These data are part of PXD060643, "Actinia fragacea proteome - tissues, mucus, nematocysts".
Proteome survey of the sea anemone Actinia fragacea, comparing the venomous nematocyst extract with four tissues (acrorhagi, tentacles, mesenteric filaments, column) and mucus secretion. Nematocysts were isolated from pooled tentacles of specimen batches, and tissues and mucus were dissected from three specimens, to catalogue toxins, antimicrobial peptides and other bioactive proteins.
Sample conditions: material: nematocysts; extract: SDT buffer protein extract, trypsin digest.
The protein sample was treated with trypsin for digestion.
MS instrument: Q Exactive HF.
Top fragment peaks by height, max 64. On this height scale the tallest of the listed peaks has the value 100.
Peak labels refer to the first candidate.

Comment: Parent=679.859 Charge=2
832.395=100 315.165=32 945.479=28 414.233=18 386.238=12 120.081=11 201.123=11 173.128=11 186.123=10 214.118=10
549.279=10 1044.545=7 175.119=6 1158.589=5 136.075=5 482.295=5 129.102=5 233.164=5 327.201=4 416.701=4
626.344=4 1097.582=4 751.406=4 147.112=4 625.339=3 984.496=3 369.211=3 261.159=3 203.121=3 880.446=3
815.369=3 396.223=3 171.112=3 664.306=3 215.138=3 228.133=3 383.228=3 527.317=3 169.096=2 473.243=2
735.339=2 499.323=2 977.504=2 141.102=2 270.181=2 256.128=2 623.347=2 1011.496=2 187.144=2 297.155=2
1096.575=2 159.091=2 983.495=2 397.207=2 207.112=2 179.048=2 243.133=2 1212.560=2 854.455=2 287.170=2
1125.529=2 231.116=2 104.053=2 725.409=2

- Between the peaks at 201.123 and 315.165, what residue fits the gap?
  The residue matching the gap of 114.042 is asparagine (N), residue mass 114.043.

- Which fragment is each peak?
  832.395 = y7; 315.165 = b3; 945.479 = y8; 414.233 = b4; 386.238 = a4; 201.123 = b2; 173.128 = a2; 186.123 = int. NV-CO; 214.118 = int. NV; 549.279 = y4; 1044.545 = y9; 175.119 = y1; 1158.589 = y10; 327.201 = int. LNV; 416.701 = y7++; 815.369 = y7-NH3; 396.223 = b4-H2O; 664.306 = y5; 215.138 = int. LT; 228.133 = int. LN; 527.317 = b5; 169.096 = int. PA; 473.243 = y8++; 735.339 = y6; 499.323 = a5; 141.102 = int. PA-CO; 187.144 = int. LT-CO; 297.155 = b3-H2O; 397.207 = b4-NH3; 287.170 = a3

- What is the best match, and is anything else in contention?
  SLNVLPADC(+57.02)LTR
Confidence: very high
Apparently also in the isolation window: FSNMEQSLFTR (2+, m/z 680.32): 623.347 = y5; 751.406 = y6; 880.446 = y7; 1011.496 = y8; 1125.529 = y9; 1212.560 = y10